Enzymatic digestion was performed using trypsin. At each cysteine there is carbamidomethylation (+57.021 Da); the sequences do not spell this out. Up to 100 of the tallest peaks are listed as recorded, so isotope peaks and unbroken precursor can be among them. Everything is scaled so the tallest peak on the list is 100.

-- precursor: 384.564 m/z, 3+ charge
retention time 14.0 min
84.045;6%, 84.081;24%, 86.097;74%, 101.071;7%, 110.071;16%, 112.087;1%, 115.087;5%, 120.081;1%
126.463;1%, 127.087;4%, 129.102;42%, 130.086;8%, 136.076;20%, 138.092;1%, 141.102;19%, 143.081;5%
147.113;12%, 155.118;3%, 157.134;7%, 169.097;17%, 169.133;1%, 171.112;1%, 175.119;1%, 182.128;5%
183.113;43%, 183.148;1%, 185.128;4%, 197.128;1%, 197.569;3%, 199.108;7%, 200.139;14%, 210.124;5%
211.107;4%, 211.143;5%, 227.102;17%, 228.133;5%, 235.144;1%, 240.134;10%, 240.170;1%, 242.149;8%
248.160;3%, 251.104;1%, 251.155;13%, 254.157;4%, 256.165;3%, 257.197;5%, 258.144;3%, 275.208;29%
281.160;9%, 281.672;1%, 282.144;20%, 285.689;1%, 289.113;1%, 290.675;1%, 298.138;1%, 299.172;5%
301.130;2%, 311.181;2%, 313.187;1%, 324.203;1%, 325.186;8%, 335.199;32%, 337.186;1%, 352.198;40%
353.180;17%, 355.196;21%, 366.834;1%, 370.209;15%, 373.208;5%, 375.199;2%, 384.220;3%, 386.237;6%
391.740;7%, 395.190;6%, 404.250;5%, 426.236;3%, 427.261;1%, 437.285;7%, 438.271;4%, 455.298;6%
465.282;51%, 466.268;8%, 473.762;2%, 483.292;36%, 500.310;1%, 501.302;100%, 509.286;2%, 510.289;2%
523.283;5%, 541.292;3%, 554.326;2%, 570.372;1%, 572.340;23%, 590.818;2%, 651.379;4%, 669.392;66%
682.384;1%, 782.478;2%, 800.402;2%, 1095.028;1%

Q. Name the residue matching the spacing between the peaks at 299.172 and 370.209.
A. Difference 71.037, in line with alanine (A) (residue mass 71.037).

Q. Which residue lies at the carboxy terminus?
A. Lysine [K].

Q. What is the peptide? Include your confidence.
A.
  QVAALPAPEKK	0.99

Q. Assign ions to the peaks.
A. 147.113 is y1 | 275.208 is y2 | 404.250 is y3 | 501.302 is y4 | 251.155 is y4^2 | 572.340 is y5 | 669.392 is y6 | 335.199 is y6^2 | 782.478 is y7 | 391.740 is y7^2 | 427.261 is y8^2 | 228.133 is b2 | 299.172 is b3 | 370.209 is b4 | 483.292 is b5 | 651.379 is b7 | 129.102 is y1-H2O | 130.086 is y1-NH3 | 257.197 is y2-H2O | 386.237 is y3-H2O | 242.149 is y4-H2O^2 | 554.326 is y5-H2O | 210.124 is b2-H2O | 211.107 is b2-NH3 | 281.160 is b3-H2O | 282.144 is b3-NH3 | 352.198 is b4-H2O | 353.180 is b4-NH3 | 465.282 is b5-H2O | 466.268 is b5-NH3 | 101.071 is a1 | 200.139 is a2 | 455.298 is a5 | 115.087 is int. AA-CO | 141.102 is int. PA-CO | 143.081 is int. AA | 157.134 is int. AL-CO | 169.097 is int. PA | 171.112 is int. VA | 183.148 is int. LP-CO | 185.128 is int. AL | 199.108 is int. PE-CO | 211.143 is int. LP | 227.102 is int. PE | 240.134 is int. EK-H2O | 256.165 is int. AAL | 258.144 is int. EK | 298.138 is int. APE | 337.186 is int. PEK-H2O | 355.196 is int. PEK | 395.190 is int. PAPE | 426.236 is int. APEK | 523.283 is int. PAPEK | 84.045 is immonium E-H2O | 84.081 is immonium K-NH3 | 86.097 is immonium L/I